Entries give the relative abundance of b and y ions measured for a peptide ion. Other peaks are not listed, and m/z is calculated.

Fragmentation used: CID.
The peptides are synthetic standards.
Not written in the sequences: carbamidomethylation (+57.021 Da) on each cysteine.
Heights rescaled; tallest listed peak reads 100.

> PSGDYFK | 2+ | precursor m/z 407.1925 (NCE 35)
147.113 | 12% y1 / 185.092 | 17% b2 / 242.114 | 4% b3 / 286.639 | 7% y4^2 / 294.181 | 6% y2 / 315.150 | 2% y5^2 / 357.140 | 46% b4 / 358.666 | 2% y6^2
457.245 | 43% y3 / 520.204 | 6% b5 / 572.271 | 6% y4 / 629.293 | 65% y5 / 667.272 | 12% b6 / 716.325 | 100% y6

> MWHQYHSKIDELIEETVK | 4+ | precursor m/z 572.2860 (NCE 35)
246.181 | 2% y2 / 303.161 | 1% y5^2 / 318.127 | 8% b2 / 324.138 | 2% b7^3 / 347.229 | 5% y3 / 359.703 | 21% y6^2 / 416.245 | 3% y7^2 / 439.582 | 1% y11^3
442.187 | 3% b6^2 / 442.873 | 23% b10^3 / 455.186 | 3% b3 / 476.271 | 14% y4 / 480.766 | 4% y8^2 / 485.703 | 5% b7^2 / 514.279 | 54% y13^3 / 523.582 | 49% b12^3
538.280 | 1% y9^2 / 549.751 | 3% b8^2 / 561.277 | 25% b13^3 / 583.245 | 1% b4 / 594.822 | 2% y10^2 / 604.291 | 3% b14^3 / 605.314 | 81% y5 / 606.293 | 33% b9^2
611.319 | 2% y15^3 / 647.305 | 3% b15^3 / 657.006 | 93% y16^3 / 658.869 | 1% y11^2 / 663.806 | 16% b10^2 / 680.988 | 2% b16^3 / 702.385 | 4% y12^2 / 714.010 | 6% b17^3
718.398 | 43% y6 / 719.032 | 87% y17^3 / 728.327 | 21% b11^2 / 746.308 | 1% b5 / 770.914 | 5% y13^2 / 784.869 | 100% b12^2 / 831.482 | 4% y7 / 841.411 | 9% b13^2
852.446 | 2% y14^2 / 883.367 | 2% b6 / 905.933 | 1% b14^2 / 916.475 | 2% y15^2 / 960.525 | 5% y8

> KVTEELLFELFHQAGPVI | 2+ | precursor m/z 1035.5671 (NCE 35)
328.223 | 2% y3 / 385.245 | 4% y4 / 456.282 | 2% y5 / 458.261 | 2% b4 / 584.340 | 4% y6 / 587.304 | 2% b5 / 601.837 | 2% b10^2 / 675.371 | 1% b11^2
685.877 | 4% y12^2 / 700.388 | 8% b6 / 721.399 | 14% y7 / 742.419 | 2% y13^2 / 743.901 | 3% b12^2 / 806.940 | 1% y14^2 / 807.930 | 8% b13^2 / 813.472 | 19% b7
843.448 | 20% b14^2 / 868.468 | 31% y8 / 871.462 | 4% y15^2 / 871.959 | 18% b15^2 / 920.486 | 12% b16^2 / 960.540 | 28% b8 / 970.020 | 100% b17^2 / 971.520 | 6% y17^2
981.552 | 19% y9 / 1089.583 | 14% b9 / 1110.594 | 19% y10 / 1202.667 | 16% b10 / 1257.663 | 20% y11 / 1349.735 | 15% b11 / 1370.747 | 11% y12 / 1483.831 | 4% y13
1486.794 | 10% b12 / 1612.873 | 3% y14 / 1614.853 | 7% b13 / 1685.890 | 17% b14 / 1742.911 | 10% b15 / 1842.964 | 2% y16